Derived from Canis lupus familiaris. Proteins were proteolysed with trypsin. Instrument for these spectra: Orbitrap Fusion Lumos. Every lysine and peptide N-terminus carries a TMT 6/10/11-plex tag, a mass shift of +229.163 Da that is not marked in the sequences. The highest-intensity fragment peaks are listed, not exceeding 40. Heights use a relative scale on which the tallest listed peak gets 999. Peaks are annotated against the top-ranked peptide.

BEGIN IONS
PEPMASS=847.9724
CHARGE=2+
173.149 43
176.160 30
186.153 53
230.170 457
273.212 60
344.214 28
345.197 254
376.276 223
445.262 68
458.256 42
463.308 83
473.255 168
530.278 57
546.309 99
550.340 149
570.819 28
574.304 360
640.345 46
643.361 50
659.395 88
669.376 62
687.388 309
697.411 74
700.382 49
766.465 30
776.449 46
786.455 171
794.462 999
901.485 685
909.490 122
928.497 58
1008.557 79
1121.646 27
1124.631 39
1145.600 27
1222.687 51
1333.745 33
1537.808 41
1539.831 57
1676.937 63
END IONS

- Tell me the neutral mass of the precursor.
  In daltons, 1693.930, from (m/z − 1.00728) × 2.

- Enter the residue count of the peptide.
  11 residues in total.

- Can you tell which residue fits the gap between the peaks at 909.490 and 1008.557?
  Here the gap is 99.067, a match for valine (V) with its residue mass of 99.068.

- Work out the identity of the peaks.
  230.170 = intact tag, 345.197 = b1, 376.276 = y1, 445.262 = a2, 463.308 = y2, 473.255 = b2, 546.309 = a3, 550.340 = y3, 574.304 = b3, 659.395 = a4, 669.376 = b4-H2O, 687.388 = b4, 697.411 = y4, 776.449 = y5-H2O, 786.455 = b5, 794.462 = y5, 901.485 = b6, 909.490 = y6, 1008.557 = y7, 1121.646 = y8, 1145.600 = b8, 1222.687 = y9

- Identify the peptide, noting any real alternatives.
  DQTIVDPFSSK
How sure: very high
Could also be: none

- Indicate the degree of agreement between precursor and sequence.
  Calculated m/z 847.9719 implies an error of +0.6 ppm.

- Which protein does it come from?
  Structural maintenance of chromosomes protein (SMC3, A0A8C0Z246), residues 16 to 26.

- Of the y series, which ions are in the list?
  y1, y2, y3, y4, y5, y6, y7, y8 and y9.

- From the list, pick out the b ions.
  b1, b2, b3, b4, b5, b6 and b8.